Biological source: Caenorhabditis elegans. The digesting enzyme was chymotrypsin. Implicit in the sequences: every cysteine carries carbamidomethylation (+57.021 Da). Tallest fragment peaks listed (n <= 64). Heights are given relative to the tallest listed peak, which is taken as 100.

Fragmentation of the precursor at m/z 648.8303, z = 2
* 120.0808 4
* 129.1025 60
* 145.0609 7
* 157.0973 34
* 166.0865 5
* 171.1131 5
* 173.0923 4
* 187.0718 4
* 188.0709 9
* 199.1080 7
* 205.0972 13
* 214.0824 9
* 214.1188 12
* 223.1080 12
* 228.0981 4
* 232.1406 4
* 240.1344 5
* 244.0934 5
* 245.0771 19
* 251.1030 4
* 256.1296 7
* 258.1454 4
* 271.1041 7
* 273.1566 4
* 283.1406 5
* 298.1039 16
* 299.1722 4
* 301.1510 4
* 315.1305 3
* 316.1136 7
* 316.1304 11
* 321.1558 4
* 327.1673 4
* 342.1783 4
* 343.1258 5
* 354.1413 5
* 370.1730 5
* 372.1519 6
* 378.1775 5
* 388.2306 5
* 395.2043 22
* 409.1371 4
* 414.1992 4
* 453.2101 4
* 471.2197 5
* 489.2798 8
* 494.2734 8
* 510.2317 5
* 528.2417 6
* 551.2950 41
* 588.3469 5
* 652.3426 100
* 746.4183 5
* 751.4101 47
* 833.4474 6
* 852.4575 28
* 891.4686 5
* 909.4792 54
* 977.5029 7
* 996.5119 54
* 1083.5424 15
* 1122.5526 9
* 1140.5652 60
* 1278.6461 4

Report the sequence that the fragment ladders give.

Precursor m/z 648.8303, charge 2+, neutral mass 1295.646 Da.

y series, reading in from the C-terminus, initial value water plus a proton (19.018):
y(n) 395.2043: +376.1865 = an unresolved gap
y(n) 494.2734: +99.0691 = V
y(n) 551.2950: +57.0216 = G
y(n) 652.3426: +101.0476 = T
y(n) 751.4101: +99.0675 = V
y(n) 852.4575: +101.0474 = T
y(n) 909.4792: +57.0217 = G
y(n) 996.5119: +87.0327 = S
y(n) 1083.5424: +87.0305 = S
y(n) 1140.5652: +57.0228 = G
Delta (MH+ - last y): 156.09 = maybe R, or G + V; order not shown

The b ions, taken from the N-terminus, build up from a proton (1.007):
b(n) 157.0973: +156.0900 = maybe R, or G + V; order not shown
b(n) 214.1188: +57.0215 = G
b(n) 301.1510: +87.0322 = S

So far the sequence reads [156.0900]GSSGTVTGV[376.1865], with masses in place of the unread parts.

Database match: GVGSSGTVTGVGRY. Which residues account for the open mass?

Gap 156.0900 -> GV (156.090)
Gap 376.1865 -> GRY (376.186)
Its calculated mass is 1295.647 Da, and the precursor gives 1295.646.

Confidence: almost certain, 99%
Peak annotations:
| m/z | ion |
|---|---|
| 129.10 | a2 |
| 145.06 | int GS |
| 157.10 | b2 |
| 214.12 | b3 |
| 240.13 | int GTV-H2O |
| 258.15 | int GTV |
| 273.16 | a4 |
| 283.14 | b4-H2O |
| 301.15 | b4 |
| 321.16 | y2-NH3 |
| 370.17 | b5-H2O |
| 378.18 | y3-NH3 |
| 395.20 | y3 |
| 494.27 | y4 |
| 528.24 | b7-H2O |
| 551.30 | y5 |
| 652.34 | y6 |
| 751.41 | y7 |
| 852.46 | y8 |
| 891.47 | y9-H2O |
| 909.48 | y9 |
| 996.51 | y10 |
| 1083.54 | y11 |
| 1122.55 | y12-H2O |
| 1140.57 | y12 |